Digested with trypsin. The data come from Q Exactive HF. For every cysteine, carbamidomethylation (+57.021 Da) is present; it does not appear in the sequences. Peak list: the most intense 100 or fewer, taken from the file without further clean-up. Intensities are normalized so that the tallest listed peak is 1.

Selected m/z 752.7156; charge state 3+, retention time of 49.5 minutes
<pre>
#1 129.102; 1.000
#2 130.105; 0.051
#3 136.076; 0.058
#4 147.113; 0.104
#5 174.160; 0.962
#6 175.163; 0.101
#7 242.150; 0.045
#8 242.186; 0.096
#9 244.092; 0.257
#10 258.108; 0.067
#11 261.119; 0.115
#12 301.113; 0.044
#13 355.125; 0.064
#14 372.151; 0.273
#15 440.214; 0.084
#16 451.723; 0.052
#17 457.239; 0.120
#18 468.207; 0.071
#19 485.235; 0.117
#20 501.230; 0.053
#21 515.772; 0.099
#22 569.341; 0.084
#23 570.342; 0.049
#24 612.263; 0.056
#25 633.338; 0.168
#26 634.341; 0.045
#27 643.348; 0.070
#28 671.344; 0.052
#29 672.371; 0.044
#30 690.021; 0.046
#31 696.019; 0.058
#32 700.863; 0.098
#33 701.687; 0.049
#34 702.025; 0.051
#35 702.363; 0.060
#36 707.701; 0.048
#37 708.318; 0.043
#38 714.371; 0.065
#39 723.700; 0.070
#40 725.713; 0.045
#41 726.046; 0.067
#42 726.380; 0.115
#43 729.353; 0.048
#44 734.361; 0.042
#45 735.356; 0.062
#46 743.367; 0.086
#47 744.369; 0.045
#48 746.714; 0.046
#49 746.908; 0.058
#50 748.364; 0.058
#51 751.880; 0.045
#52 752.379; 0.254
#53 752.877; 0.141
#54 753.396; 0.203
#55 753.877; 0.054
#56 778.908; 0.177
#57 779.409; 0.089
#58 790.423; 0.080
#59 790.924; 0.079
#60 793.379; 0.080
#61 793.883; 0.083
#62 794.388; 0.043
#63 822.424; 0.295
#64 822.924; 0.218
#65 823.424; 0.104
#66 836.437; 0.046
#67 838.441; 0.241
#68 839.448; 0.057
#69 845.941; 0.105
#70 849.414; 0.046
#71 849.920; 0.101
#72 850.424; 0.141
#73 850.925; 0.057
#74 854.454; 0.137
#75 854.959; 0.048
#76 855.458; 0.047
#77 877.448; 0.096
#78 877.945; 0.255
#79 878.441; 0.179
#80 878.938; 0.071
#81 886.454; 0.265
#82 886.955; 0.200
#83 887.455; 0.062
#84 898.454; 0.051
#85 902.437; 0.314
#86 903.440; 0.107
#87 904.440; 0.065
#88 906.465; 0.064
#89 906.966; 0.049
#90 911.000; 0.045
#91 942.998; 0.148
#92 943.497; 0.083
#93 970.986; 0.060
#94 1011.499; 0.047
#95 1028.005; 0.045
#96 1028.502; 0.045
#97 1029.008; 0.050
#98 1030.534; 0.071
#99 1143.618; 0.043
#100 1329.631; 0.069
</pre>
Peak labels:
- 244.092: b3
- 258.108: DAA internal
- 301.113: GDQ internal
- 355.125: b4-NH3
- 372.151: b4
- 451.723: y8++
- 457.239: a5
- 468.207: b5-NH3
- 485.235: b5
- 515.772: y9++
- 569.341: y5-CH4SO
- 570.342: y5-CH4SO isotope
- 633.338: y5
- 634.341: y5 isotope
- 643.348: y12++
- 700.863: y13++
- 726.380: b15++
- 746.714: prec-H2O+++
- 746.908: y15-CH4SO++
- 748.364: y6
- 778.908: y15++
- 779.409: y15++ isotope
- 790.423: y16-CH4SO++
- 790.924: y16-CH4SO++ isotope
- 822.424: y16++
- 822.924: y16++ isotope
- 823.424: y16++ 2nd isotope
- 838.441: y8-CH4SO
- 839.448: y8-CH4SO isotope
- 854.454: y17-CH4SO++
- 854.959: y17-CH4SO++ isotope
- 855.458: y17-CH4SO++ 2nd isotope
- 877.448: y17-H2O++
- 877.945: y17-NH3++
- 878.441: y17-NH3++ isotope
- 878.938: y17-NH3++ 2nd isotope
- 886.454: y17++
- 886.955: y17++ isotope
- 887.455: y17++ 2nd isotope
- 902.437: y8
- 903.440: y8 isotope
- 904.440: y8 2nd isotope
- 911.000: y18-CH4SO++
- 942.998: y18++
- 943.497: y18++ isotope
- 1030.534: y9
- 1143.618: y10
Leading candidate: AGDQIQSGVDAAIKPGN(+0.98)TLPM(+15.99)R
Match probability: 0.99
PTMs: deamidation on N17 and oxidation on M21
Elemental formula: C94H158N28O34S
Bond coverage: 13 of 21
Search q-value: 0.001